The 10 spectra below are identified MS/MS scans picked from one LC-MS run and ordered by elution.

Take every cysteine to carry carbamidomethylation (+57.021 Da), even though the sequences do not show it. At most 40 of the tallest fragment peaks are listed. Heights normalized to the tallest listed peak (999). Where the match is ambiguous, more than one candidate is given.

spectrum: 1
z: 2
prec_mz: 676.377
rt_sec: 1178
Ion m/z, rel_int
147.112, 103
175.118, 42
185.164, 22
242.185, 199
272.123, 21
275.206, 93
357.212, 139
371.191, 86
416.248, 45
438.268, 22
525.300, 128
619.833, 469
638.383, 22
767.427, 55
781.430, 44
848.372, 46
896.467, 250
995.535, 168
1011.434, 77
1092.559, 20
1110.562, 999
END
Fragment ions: 1110.562 -> y9, 619.833 -> y10++, 896.467 -> y7, 242.185 -> b2, 995.535 -> y8, 357.212 -> b3, 525.300 -> y4, 147.112 -> y1, 275.206 -> y2, 767.427 -> y6, 638.383 -> y5, 438.268 -> y3, 1092.559 -> y9-H2O
Call: IKDVEELSYKK
Match confidence: high
Other possibilities: none found

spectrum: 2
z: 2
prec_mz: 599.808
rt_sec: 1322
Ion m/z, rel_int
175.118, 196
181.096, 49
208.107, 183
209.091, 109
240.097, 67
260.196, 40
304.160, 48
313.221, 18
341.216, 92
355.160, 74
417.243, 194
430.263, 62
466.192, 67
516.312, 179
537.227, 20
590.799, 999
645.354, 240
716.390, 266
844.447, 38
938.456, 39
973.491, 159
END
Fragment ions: 590.799 -> precursor-H2O++, 716.390 -> y6, 645.354 -> y5, 175.118 -> y1, 417.243 -> y3, 208.107 -> b2-H2O, 516.312 -> y4, 973.491 -> y8, 209.091 -> b2-NH3, 355.160 -> b3, 466.192 -> b4-NH3, 304.160 -> y2, 844.447 -> y7, 537.227 -> b5-NH3
Call: QPEQAEVLER
Match confidence: high
Other possibilities: none found

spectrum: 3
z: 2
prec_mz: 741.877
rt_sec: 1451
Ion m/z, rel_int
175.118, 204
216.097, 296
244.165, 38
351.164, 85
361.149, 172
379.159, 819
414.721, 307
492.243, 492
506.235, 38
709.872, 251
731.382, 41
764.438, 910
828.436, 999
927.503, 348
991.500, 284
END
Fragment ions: 828.436 -> y7, 764.438 -> y7-CH4SO, 379.159 -> b3, 492.243 -> b4, 927.503 -> y8-CH4SO, 414.721 -> y7++, 216.097 -> b2, 991.500 -> y8, 709.872 -> precursor-CH4SO++, 175.118 -> y1, 361.149 -> b3-H2O, 351.164 -> a3, 731.382 -> y6, 506.235 -> y4
Call: NTYIYPPKPSM[Oxidation]R
Match confidence: high
Other possibilities: none found

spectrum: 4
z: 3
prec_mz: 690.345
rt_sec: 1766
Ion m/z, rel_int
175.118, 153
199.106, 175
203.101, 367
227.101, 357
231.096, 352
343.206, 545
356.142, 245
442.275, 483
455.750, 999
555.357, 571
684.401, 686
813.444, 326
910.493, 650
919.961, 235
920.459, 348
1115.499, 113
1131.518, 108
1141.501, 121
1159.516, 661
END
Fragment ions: 455.750 -> y8++, 684.401 -> y6, 1159.516 -> b10, 910.493 -> y8, 555.357 -> y5, 343.206 -> y3, 442.275 -> y4, 203.101 -> a2, 227.101 -> int. PE, 231.096 -> b2, 920.459 -> y16++ 13C, 813.444 -> y7, 356.142 -> int. PEE, 919.961 -> y16++, 199.106 -> int. TP, 175.118 -> y1, 1141.501 -> b10-H2O, 1131.518 -> a10
Call: TEEQVREEGTPEEIVPAR
Match confidence: fairly high
Other possibilities: none found

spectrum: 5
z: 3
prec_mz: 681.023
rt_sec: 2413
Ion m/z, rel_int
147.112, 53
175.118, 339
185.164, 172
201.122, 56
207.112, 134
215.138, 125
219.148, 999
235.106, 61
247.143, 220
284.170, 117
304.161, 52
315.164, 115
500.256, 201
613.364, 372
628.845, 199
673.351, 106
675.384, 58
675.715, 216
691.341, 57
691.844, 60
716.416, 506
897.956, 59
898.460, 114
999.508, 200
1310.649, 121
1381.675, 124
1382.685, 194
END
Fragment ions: 219.148 -> a2, 716.416 -> y6, 247.143 -> b2, 1382.685 -> y13 13C, 1381.675 -> y13, 1310.649 -> y12, 284.170 -> y2, 315.164 -> int. GSGL, 898.460 -> y18++ 13C, 691.844 -> y13++ 13C, 897.956 -> y18++, 691.341 -> y13++, 147.112 -> y1, 304.161 -> b3
Call: VFGSGLVAGETSGYPHVVHK
Match confidence: fairly high
Other possibilities: none found

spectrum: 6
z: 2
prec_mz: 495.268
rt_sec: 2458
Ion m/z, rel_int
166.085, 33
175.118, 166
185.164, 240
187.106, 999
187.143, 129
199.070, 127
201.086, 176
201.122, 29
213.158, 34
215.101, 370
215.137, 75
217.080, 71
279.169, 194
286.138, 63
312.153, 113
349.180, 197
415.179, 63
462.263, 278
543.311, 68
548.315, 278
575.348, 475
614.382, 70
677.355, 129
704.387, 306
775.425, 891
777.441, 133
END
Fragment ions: 187.106 -> a2, 775.425 -> y7, 575.348 -> y5, 215.101 -> b2, 704.387 -> y6, 462.263 -> y4, 349.180 -> y3, 279.169 -> y5-H2O++, 201.086 -> int. AE, 175.118 -> y1, 415.179 -> b4, 286.138 -> b3, 201.122 -> int. IS
Call: DVAELISSR
Match confidence: high
Other possibilities: none found

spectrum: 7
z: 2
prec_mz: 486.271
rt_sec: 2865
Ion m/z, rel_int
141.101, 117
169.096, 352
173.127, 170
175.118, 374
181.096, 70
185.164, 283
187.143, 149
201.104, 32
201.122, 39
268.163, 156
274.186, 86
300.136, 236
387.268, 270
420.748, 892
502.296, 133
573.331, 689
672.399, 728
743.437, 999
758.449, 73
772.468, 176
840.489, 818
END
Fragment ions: 743.437 -> y7, 420.748 -> y8++, 840.489 -> y8, 672.399 -> y6, 573.331 -> y5, 175.118 -> y1, 169.096 -> int. PA, 387.268 -> y3, 300.136 -> b3, 268.163 -> int. PAV, 502.296 -> y4, 141.101 -> int. PA-CO, 274.186 -> y2, 201.104 -> a2
Call: MPAVADLVR
Match confidence: high
Other possibilities: none found

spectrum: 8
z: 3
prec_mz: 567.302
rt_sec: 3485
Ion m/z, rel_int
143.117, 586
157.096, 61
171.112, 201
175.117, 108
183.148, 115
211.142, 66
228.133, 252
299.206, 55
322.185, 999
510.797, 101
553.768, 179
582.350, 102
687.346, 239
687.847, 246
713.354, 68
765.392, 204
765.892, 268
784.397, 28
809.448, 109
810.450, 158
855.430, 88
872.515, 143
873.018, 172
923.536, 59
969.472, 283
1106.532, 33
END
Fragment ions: 322.185 -> y2, 143.117 -> a2, 969.472 -> y8, 765.892 -> y14++ 13C, 228.133 -> b3, 687.847 -> y12++ 13C, 687.346 -> y12++, 765.392 -> y14++, 171.112 -> b2, 553.768 -> y9++, 183.148 -> int. PL-CO, 175.117 -> y1, 855.430 -> y7, 713.354 -> y5, 211.142 -> int. PL, 157.096 -> int. GV, 1106.532 -> y9, 784.397 -> y6
Call: GLGVGPLHNAAYLDFR
Match confidence: high
Other possibilities: none found

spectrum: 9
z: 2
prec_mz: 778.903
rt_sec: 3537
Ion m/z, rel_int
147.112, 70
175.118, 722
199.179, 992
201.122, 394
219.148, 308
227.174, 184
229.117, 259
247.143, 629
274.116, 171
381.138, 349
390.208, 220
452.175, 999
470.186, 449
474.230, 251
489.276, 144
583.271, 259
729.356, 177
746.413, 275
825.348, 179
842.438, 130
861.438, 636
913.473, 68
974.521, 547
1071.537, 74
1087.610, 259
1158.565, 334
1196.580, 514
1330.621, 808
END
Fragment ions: 452.175 -> b5-H2O, 199.179 -> int. LL-CO, 175.118 -> y1, 861.438 -> y8, 974.521 -> y9, 470.186 -> b5, 201.122 -> int. VT, 381.138 -> b4-H2O, 746.413 -> y7, 583.271 -> b6, 1087.610 -> y10, 229.117 -> int. LD, 390.208 -> y3, 227.174 -> int. LL, 489.276 -> y4
Call: [Gln->pyro-Glu]-QAESALLDSGIVTNR
Match confidence: high
Other possibilities: none found

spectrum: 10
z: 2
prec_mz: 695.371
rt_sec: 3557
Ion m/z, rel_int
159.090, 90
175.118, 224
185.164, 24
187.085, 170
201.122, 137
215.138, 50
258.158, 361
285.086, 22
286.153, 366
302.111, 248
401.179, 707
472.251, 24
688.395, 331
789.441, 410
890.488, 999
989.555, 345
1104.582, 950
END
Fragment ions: 890.488 -> y8, 1104.582 -> y10, 401.179 -> b3, 789.441 -> y7, 286.153 -> b2, 258.158 -> a2, 989.555 -> y9, 688.395 -> y6, 302.111 -> int. WD, 175.118 -> y1, 201.122 -> int. VT, 159.090 -> immonium W
Call: VWDVTTGTELLR
Match confidence: high
Other possibilities: none found

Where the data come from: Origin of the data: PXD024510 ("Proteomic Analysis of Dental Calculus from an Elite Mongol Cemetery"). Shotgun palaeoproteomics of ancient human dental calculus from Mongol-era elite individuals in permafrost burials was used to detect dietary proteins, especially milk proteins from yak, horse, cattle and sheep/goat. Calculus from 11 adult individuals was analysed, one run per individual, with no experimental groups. Sample details: organism: Homo sapiens; material: dental calculus (archaeological); extract: SP3 protein extraction, trypsin digest. The proteins underwent trypsin digestion.